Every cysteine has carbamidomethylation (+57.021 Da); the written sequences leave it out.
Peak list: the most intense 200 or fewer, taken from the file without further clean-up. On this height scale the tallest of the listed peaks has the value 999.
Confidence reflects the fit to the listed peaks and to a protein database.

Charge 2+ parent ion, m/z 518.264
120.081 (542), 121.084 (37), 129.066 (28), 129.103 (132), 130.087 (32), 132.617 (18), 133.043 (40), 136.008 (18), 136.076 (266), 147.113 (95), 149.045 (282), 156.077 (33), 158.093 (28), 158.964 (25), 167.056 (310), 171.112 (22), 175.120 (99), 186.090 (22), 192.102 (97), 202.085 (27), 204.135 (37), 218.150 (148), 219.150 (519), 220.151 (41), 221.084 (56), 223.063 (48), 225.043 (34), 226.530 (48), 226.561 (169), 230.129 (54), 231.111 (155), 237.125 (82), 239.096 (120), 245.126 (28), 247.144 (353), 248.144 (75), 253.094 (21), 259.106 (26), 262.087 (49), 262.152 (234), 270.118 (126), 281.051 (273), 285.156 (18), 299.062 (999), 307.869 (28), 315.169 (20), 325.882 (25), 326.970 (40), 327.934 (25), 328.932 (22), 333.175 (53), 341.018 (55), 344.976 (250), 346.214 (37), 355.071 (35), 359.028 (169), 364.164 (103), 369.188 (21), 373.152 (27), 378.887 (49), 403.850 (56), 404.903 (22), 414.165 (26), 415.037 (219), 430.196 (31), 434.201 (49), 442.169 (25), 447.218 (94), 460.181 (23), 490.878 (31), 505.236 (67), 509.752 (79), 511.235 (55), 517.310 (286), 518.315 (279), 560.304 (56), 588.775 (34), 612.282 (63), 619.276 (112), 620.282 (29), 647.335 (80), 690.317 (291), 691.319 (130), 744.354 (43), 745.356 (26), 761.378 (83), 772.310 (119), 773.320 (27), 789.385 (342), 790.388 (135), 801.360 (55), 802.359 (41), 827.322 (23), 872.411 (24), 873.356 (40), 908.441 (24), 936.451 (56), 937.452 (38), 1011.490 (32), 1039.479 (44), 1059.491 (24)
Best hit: VFVANAGDSR (confidence 0.99)
Modified residues: none
Elemental formula: C44H70N14O15
Calculated mass: 1034.5145 Da
Explained intensity: 32%
Bond coverage: 8 of 9
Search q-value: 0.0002
Measured neutral mass: 1034.513 Da
Order taken from the database: G7-D8
Identified fragments:
- 120.081: imm. F
- 121.084: imm. F+i
- 158.093: y1-NH3
- 175.120: y1
- 219.150: a2
- 220.151: a2+i
- 245.126: y2-NH3
- 247.144: b2
- 262.152: y2
- 285.156: int. VAN
- 346.214: b3
- 434.201: y4
- 505.236: y5
- 509.752: parent-NH3^2
- 619.276: y6
- 620.282: y6+i
- 690.317: y7
- 691.319: y7+i
- 789.385: y8
- 790.388: y8+i
- 936.451: y9
- 937.452: y9+i
Further peaks fit a co-eluting peptide: YTCTFCGK, charge 2, m/z 518.72; its peaks: y1 147.113, y2 204.135, y3 364.164, y4 511.235, y5 612.282, y6 772.310, y7 873.356

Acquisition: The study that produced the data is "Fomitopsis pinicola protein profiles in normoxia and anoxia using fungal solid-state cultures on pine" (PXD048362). Origin (species): Fomitopsis pinicola. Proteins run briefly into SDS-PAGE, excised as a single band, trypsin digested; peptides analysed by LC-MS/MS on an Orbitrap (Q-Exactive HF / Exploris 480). For digestion, trypsin was used. Measurements were performed with Orbitrap Exploris 480 as the instrument.